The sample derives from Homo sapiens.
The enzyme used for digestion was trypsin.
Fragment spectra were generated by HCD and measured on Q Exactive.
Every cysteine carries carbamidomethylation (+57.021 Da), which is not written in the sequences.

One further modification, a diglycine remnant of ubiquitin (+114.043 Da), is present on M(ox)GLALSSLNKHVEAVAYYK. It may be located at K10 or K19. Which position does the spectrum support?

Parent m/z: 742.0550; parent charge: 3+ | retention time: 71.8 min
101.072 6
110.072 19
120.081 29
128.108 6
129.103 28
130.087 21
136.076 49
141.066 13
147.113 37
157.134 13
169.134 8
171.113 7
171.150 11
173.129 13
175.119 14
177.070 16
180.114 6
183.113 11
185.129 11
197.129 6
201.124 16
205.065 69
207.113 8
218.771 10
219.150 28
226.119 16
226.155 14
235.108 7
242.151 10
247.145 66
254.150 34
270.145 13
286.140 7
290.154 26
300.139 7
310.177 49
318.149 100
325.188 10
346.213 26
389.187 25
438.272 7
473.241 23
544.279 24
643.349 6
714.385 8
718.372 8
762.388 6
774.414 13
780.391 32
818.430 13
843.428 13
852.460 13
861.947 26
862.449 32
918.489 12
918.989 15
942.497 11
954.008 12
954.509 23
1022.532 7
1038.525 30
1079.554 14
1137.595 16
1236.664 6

The position is K10, as in M(ox)GLALSSLNK(gg)HVEAVAYYK. The ion evidence from y_1 at 147.113, y_2 at 310.177 and y_4 at 544.279 matches a modified K10 and not a modification on K19.

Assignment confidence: almost certain, 99%
Explained peaks:
y_1 147.113
y_2 310.177
y_3 473.241
y_4 544.279
y_5 643.349
y_6 714.385
y_7 843.428
y_8 942.497
y_9 1079.554
y_11^2+ 718.372
y_13^2+ 818.430
y_14^2+ 861.947
y_15^2+ 918.489
y_16^2+ 954.008
b_2 205.065
b_3 318.149
b_4 389.187
y_1-H2O 129.103
y_1-NH3 130.087
b_2-CH4SO 141.066
b_3-CH4SO 254.150
b_3-H2O 300.139
b_4-CH4SO 325.188
b_5-CH4SO 438.272
a_2 177.070
a_3 290.154
internal-LA-CO 157.134
internal-GL 171.113
internal-LS-CO 173.129
internal-LS-H2O 183.113
internal-LA 185.129
internal-LS 201.124
internal-AY-CO 207.113
internal-AY 235.108
internal-GLA 242.151
imm H 110.072
imm Y 136.076
y_14^2+ isotope 862.449
y_15^2+ isotope 918.989
y_16^2+ isotope 954.509